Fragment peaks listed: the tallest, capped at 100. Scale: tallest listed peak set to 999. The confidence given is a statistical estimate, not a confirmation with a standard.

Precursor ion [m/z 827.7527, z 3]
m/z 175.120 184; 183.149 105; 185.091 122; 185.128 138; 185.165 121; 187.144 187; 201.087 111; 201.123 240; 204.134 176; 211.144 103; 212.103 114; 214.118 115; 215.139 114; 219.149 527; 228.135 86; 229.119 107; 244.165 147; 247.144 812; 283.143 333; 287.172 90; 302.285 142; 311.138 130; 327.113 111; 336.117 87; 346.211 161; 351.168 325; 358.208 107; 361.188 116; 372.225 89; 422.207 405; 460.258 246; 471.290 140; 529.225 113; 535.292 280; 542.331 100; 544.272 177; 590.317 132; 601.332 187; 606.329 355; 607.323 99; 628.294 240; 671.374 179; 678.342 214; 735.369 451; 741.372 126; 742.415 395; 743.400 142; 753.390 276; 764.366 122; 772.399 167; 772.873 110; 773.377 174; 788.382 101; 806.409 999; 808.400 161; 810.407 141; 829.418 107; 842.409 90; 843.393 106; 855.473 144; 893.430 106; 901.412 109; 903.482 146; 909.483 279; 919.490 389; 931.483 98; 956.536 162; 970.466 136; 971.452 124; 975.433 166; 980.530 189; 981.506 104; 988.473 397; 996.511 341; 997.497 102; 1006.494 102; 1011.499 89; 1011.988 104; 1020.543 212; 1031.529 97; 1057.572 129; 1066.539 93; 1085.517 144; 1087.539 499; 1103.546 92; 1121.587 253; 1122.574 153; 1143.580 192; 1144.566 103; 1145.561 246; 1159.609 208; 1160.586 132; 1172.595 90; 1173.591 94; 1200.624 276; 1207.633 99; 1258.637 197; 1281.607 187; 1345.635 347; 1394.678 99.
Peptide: VFVNPSQSEVLC[+57.0215]TTIAEALAM[+15.9949]GK
Chance of being right: 99%
Also possible: nothing close
PTMs: carbamidomethylation on C12 and oxidation on M21 | Theoretical neutral mass: 2480.2291 Da | Error: +2.9 ppm | Bond coverage: 17 of 22 | Protein match: digalactosyldiacylglycerol synthase (DGD, D8LMN5) | Position in protein: 412-434 | Observed mass: 2480.236 Da
Peak assignments: internal PS 185.091, internal IA 185.128, internal TI-CO 187.144, internal AE 201.087, internal EV-CO 201.123, y2 204.134, internal NP 212.103, internal VN 214.118, internal TI 215.139, a2 219.149, internal EV 229.119, b2 247.144, y3-CH4SO 287.172, b3 346.211, y3 351.168, y4-CH4SO 358.208, internal FVN 361.188, y4 422.207, b4 460.258, y5-CH4SO 471.290, internal PSQSE 529.225, y5 535.292, y6-CH4SO 542.331, y6 606.329, internal PSQSEV 628.294, y7-CH4SO 671.374, y7 735.369, b7 772.399, y8 806.409, b8-NH3 842.409, y9 919.490, y10-CH4SO 956.536, b9-H2O 970.466, b9-NH3 971.452, b9 988.473, y19^2+ 1011.499, y10 1020.543, b10 1087.539, y11 1121.587, b11 1200.624, y12 1281.607

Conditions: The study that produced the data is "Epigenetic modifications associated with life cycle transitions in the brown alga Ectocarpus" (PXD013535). Organism: Ectocarpus siliculosus. Recorded for this sample: strain: Ec32; material: histones from isolated nuclei; extract: acid-extracted histones, SDS-PAGE gel band, protease digest. For digestion, trypsin was used. MS/MS on Q Exactive HF-X, fragmentation by HCD.